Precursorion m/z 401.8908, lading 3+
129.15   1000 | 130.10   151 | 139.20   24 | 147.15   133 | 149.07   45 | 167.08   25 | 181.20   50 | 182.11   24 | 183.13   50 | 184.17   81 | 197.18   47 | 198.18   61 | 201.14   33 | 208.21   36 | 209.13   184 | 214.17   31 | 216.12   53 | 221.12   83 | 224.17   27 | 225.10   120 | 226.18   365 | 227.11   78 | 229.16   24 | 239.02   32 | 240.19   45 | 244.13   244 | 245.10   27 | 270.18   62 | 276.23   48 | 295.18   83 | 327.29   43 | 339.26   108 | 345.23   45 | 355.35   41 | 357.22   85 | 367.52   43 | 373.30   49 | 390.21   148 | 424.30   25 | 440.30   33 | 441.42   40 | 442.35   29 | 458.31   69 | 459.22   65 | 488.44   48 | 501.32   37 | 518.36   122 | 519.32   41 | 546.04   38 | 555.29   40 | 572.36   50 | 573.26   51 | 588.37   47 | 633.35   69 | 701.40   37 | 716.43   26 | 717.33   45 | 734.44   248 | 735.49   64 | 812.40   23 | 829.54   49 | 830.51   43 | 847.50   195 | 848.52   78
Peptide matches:
- IDKLTDKNEK (prob. 99%)
Calculated mass: 1202.6507 Da; Error: -0.1 ppm; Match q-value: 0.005; Order taken from the database: I1-D2
Peak annotations: 129.15 y(1)-H2O+, 147.15 y(1)+, 201.14 a(2)+, 229.16 b(2)+, 276.23 y(2)+, 339.26 b(3)-H2O+, 357.22 b(3)+, 390.21 y(3)+, 424.30 y(7)++, 488.44 y(8)++, 501.32 y(4)-NH3+, 518.36 y(4)+, 519.32 y(4)+ isotope, 633.35 y(5)+, 734.44 y(6)+, 735.49 y(6)+ isotope, 847.50 y(7)+, 848.52 y(7)+ isotope

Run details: Sample: Flavobacterium sp. 316. Cultures in Minimal A medium (glucose) with 1.4 mM or 50 µM KH2PO4, harvested mid-exponential (~18 h); tryptic peptides, nanoLC reversed phase C18 (PepMap), Orbitrap Fusion, HCD with ion trap MS2, label-free quantification (MaxQuant). The sample: strain: DSM2064 (UW101); treatment: phosphate replete; dose: 1.4 mM KH2PO4; medium: Minimal A medium with glucose. Proteins were digested with trypsin. Run on Orbitrap Fusion ETD. Low-resolution MS/MS; allow 0.5 m/z on fragment masses.